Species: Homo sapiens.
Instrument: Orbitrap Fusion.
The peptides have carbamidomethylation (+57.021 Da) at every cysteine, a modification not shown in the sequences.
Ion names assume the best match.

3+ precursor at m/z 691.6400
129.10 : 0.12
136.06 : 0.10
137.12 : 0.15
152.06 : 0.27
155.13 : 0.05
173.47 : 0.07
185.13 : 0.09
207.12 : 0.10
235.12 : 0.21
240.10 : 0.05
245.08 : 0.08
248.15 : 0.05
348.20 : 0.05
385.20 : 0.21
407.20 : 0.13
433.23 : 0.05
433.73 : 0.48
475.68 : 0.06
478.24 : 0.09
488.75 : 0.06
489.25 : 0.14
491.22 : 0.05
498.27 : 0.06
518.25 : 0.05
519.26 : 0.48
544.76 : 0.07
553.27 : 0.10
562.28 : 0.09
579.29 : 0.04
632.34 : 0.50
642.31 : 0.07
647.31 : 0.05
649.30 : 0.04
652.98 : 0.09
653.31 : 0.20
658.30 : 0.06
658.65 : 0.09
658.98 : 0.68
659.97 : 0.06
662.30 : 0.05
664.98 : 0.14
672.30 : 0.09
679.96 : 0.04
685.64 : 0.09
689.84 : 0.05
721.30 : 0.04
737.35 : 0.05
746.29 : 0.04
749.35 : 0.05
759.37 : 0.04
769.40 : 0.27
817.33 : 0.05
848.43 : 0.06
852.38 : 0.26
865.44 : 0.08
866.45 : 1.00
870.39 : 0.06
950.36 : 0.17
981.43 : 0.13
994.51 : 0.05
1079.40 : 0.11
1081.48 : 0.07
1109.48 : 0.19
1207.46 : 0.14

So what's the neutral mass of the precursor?
2071.898 Da, calculated as (m/z − 1.00728) × 3.

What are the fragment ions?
{"185.13": "y1", "519.26": "y4", "632.34": "y5", "769.40": "y6", "385.20": "y6++", "866.45": "y7", "433.73": "y7++", "994.51": "y8", "562.28": "y9++", "749.35": "y13++", "950.36": "b9", "475.68": "b9++", "1079.40": "b10", "1207.46": "b11", "489.25": "y8-NH3++", "553.27": "y9-H2O++", "407.20": "b4-H3PO4", "478.24": "b5-H3PO4", "579.29": "b6-H3PO4", "737.35": "b8-H3PO4", "817.33": "b8-H2O", "852.38": "b9-H3PO4", "981.43": "b10-H3PO4", "491.22": "b10-H3PO4++", "1109.48": "b11-H3PO4", "672.30": "b13-H3PO4++", "658.98": "p-H3PO4+++", "685.64": "p-H2O+++", "207.12": "int PH-CO", "235.12": "int PH", "245.08": "int DE", "348.20": "int PHI"}

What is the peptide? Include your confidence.
GR[+10.0083]NS[+79.9663]ATSADEQPHIGNYR[+10.0083]
Estimated confidence: fairly confident

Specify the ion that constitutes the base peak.
The peak at m/z 866.45 comes from y7, that is, the last 7 residues (PHIGNYR), charge 1+.

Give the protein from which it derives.
Serine/threonine-protein kinase MARK2 (MARK2, Q7KZI7), residues 37 to 54.

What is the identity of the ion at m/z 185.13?
The signal at m/z 185.13 is annotated y1: the last residue (R), charge 1+.